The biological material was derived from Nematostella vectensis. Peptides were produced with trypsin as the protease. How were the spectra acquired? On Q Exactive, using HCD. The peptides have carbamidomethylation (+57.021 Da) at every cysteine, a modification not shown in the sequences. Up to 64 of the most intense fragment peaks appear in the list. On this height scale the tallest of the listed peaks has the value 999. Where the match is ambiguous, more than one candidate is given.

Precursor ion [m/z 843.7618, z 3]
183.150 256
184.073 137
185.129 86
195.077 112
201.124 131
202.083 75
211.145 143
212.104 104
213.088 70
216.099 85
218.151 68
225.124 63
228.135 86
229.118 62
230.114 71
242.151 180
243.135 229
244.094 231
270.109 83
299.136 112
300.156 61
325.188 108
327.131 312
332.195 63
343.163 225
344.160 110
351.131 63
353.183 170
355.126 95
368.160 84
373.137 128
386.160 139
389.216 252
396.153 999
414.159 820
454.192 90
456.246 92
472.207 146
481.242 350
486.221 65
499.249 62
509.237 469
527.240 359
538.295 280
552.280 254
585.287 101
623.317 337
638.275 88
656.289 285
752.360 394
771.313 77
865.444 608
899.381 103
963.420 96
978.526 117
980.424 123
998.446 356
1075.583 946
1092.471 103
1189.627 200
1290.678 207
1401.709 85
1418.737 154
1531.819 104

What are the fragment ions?
y2 at 218.151, y3 at 332.195, y4 at 389.216, y5 at 552.280, y6 at 623.317, y7 at 752.360, y8 at 865.444, y9 at 978.526, y10 at 1075.583, y10²⁺ at 538.295, y11 at 1189.627, y12 at 1290.678, y13 at 1418.737, y14 at 1531.819, b2 at 213.088, b3 at 270.109, b4 at 327.131, b5 at 414.159, b7 at 656.289, b8 at 771.313, b9 at 899.381, b10 at 998.446, y2-NH3 at 201.124, y13-NH3 at 1401.709, b2-H2O at 195.077, b5-H2O at 396.153, b6-H2O at 509.237, b7-H2O at 638.275, a4 at 299.136, int PI-CO at 183.150, int GGS-H2O at 184.073, int GGS at 202.083, int PI at 211.145, int NP at 212.104, int TN at 216.099, int LE-H2O at 225.124, int QV at 228.135, int QT at 230.114, int IQ at 242.151, int LE at 243.135, int DQ at 244.094, int NPI at 325.188, int DQV at 343.163, int QTN at 344.160, int EDQ-H2O at 355.126, int EDQ at 373.137, int DQVI at 456.246, int EDQV at 472.207, int LEDQ at 486.221

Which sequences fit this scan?
[-17.0265]-QTGGSLEDQVIQTNPILEAYGNAK
Certainty: very strong

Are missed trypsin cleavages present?
No.

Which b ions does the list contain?
b2, b3, b4, b5, b7, b8, b9 and b10.